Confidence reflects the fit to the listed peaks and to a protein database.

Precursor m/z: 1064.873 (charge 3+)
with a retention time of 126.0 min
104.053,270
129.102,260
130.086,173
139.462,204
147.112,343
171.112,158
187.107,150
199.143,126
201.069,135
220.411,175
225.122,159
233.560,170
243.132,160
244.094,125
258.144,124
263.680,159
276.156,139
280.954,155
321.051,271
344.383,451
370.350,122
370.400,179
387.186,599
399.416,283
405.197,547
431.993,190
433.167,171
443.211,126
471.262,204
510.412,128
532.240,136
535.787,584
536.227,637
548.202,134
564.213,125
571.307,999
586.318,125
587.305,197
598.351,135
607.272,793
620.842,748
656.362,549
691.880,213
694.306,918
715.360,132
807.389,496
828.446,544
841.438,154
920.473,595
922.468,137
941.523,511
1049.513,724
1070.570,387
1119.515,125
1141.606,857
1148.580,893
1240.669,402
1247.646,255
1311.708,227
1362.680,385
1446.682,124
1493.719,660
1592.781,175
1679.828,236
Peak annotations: 104.05 is Imm-M; 129.10 is y1-H2O; 130.09 is y1-NH3; 147.11 is y1; 171.11 is internal AV; 187.11 is internal SV; 199.14 is internal VV; 225.12 is b2-H2O; 243.13 is b2; 244.09 is internal DQ; 258.14 is y2-H2O; 276.16 is y2; 387.19 is y3-H2O; 405.20 is y3; 443.21 is internal DVVE; 471.26 is b8++; 535.79 is b9++; 571.31 is b10++; 587.31 is b5; 607.27 is y5; 620.84 is b11++; 656.36 is b12++; 691.88 is b13++; 694.31 is y6; 715.36 is b6; 807.39 is y7; 828.45 is b7; 841.44 is b16-H2O++; 920.47 is y8; 941.52 is b8; 1049.51 is y9; 1070.57 is b9; 1141.61 is b10; 1148.58 is y10; 1240.67 is b11; 1247.65 is y11; 1311.71 is b12; 1362.68 is y12; 1493.72 is y13; 1592.78 is y14; 1679.83 is y15
Suggested sequence: (ac)-SITKDQIIEAVAAMSVMDVVELISAMEEK
Certainty: high, 99%
Other candidates: -
Modified residues: acetylation on the N-terminus
Elemental formula: C137H234N32O48S3
Calculated monoisotopic mass: 3191.6015 Da
Matched intensity: 78%
From protein: Large ribosomal subunit protein bL12 (rplL, P0A7K4)
Position in protein: 2-30
Neutral mass: 3191.597 Da

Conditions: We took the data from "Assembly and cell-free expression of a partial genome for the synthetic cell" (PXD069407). A multicistronic plasmid carrying several genes relevant to a synthetic cell, forming a partial minimal genome, was expressed in the recombinant PURE cell-free system. Conditions of this sample: material: cell-free expression reaction (PURE system); time: 16 h at 37 °C; extract: tryptic digest. The peptides result from digestion with trypsin. For these measurements the instrument was Q Exactive.